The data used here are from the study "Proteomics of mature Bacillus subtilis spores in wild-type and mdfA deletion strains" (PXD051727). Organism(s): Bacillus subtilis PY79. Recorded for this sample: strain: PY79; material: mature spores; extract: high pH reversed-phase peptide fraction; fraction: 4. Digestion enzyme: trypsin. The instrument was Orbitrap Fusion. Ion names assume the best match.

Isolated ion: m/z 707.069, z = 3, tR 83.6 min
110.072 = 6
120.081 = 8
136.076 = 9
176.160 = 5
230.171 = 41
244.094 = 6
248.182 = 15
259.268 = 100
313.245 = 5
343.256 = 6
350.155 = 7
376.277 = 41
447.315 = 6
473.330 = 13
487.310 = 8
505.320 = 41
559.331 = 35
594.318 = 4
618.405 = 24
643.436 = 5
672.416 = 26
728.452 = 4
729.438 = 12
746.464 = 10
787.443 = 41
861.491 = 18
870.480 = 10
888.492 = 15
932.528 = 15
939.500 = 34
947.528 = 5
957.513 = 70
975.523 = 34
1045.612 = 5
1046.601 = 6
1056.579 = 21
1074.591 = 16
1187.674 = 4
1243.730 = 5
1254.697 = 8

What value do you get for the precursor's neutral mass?
2118.185 Da, i.e. (m/z − 1.00728) × 3.

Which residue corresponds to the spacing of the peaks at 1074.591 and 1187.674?
For a gap of 113.083, the match is leucine or isoleucine (L/I), with residue mass 113.084.

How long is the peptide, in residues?
It has 15 residues.

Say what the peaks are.
tag ion = 230.171, int. DQ = 244.094, b1 = 343.256, y1 = 376.277, y2-H2O = 487.310, y2 = 505.320, b3 = 559.331, y3 = 618.405, b4 = 672.416, y4-H2O = 728.452, y4-NH3 = 729.438, y4 = 746.464, b5 = 787.443, y5 = 861.491, b6-H2O = 870.480, b6 = 888.492, y6 = 932.528, a7 = 947.528, b7-H2O = 957.513, b7 = 975.523, y7 = 1045.612, a8 = 1046.601, b8-H2O = 1056.579, b8 = 1074.591, b9 = 1187.674

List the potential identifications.
(tmt)-ITDIDTSVLADQLEK(tmt)
Assignment confidence: very high
Lower-ranked matches: none found

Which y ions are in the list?
y1, y2, y3, y4, y5, y6 and y7.

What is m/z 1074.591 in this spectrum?
The ion b8 gives the peak at m/z 1074.591; it corresponds to the first 8 residues (ITDIDTSV), charge 1+.

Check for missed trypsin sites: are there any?
Missed sites: 0.